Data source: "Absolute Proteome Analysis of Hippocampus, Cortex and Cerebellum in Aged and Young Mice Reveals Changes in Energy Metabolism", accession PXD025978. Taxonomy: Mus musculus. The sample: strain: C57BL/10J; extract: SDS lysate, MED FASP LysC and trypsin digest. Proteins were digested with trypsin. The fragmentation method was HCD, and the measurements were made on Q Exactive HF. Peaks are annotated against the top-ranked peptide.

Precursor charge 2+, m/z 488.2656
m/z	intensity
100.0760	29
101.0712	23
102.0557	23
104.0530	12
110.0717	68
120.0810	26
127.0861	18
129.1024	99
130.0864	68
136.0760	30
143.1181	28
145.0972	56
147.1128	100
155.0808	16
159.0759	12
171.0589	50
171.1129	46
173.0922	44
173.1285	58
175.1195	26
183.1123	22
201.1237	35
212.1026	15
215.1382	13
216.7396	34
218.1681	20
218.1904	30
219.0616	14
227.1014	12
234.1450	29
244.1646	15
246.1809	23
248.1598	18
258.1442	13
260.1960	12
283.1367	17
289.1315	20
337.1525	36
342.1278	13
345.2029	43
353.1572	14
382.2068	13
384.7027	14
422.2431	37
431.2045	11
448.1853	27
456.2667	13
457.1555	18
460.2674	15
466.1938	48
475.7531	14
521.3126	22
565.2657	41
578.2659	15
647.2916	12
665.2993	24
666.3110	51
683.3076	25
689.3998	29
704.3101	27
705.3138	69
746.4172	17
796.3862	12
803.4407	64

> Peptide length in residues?
Residue count: 10.

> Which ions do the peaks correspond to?
  147.1128 y1 +K
  422.2431 y3 +FQ
  521.3126 y4 +V
  689.3998 y6 +PA
  345.2029 y6++
  746.4172 y7 +G
  803.4407 y8 +G
  173.0922 b2 +AT
  129.1024 y1-H2O
  130.0864 y1-NH3
  258.1442 y2-NH3
  155.0808 b2-H2O
  212.1026 b3-H2O
  145.0972 a2
  101.0712 imm(Q)
  120.0810 imm(F)

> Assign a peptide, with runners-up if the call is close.
1) ATGGPAVFQK (0.99)

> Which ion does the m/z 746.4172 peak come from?
The signal at m/z 746.4172 corresponds to y7, namely the last 7 residues (GPAVFQK), charge 1+.

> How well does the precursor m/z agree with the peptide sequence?
The calculated value is m/z 488.2665, and the resulting error is -1.9 ppm.

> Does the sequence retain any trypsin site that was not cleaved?
Zero missed sites.